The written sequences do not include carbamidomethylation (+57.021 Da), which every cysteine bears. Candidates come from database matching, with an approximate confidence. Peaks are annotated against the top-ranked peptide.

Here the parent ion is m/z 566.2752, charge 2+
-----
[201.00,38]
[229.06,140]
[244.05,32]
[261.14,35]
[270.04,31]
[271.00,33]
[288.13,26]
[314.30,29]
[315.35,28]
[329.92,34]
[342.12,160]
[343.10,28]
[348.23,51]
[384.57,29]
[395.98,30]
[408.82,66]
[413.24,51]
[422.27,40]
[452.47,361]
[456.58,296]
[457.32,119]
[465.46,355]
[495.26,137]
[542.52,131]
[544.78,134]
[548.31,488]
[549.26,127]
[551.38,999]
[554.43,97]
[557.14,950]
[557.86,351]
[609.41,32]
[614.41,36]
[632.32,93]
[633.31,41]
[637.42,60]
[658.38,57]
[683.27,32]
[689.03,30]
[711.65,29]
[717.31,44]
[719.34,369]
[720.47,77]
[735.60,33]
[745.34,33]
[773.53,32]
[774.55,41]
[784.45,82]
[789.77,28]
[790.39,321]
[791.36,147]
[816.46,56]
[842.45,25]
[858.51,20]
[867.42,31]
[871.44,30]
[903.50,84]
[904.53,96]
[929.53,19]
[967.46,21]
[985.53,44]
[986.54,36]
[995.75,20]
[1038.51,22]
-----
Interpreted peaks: 261.14 [y2], 348.23 [y3], 495.26 [y4], 632.32 [y5], 719.34 [y6], 790.39 [y7], 903.50 [y8], 452.47 [y8^2], 229.06 [b2], 342.12 [b3], 413.24 [b4], 637.42 [b6], 784.45 [b7], 871.44 [b8], 985.53 [b9], 244.05 [y2-NH3], 967.46 [b9-H2O], 201.00 [a2], 314.30 [a3], 557.14 [p-H2O^2], 633.31 [y5 iso1], 720.47 [y6 iso1], 791.36 [y7 iso1]
Plausible peptides:
1. [Delta:H(2)C(2)]-SDIASHFSNK, 0.75
Observed mass: 1130.536 Da

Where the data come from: Source organism: Homo sapiens. Conditions of this sample: strain: MCF-7; material: cells; extract: immunoprecipitate, in-gel trypsin digest. Peptides were generated by digestion with trypsin. Low-resolution MS/MS; allow 0.5 m/z on fragment masses.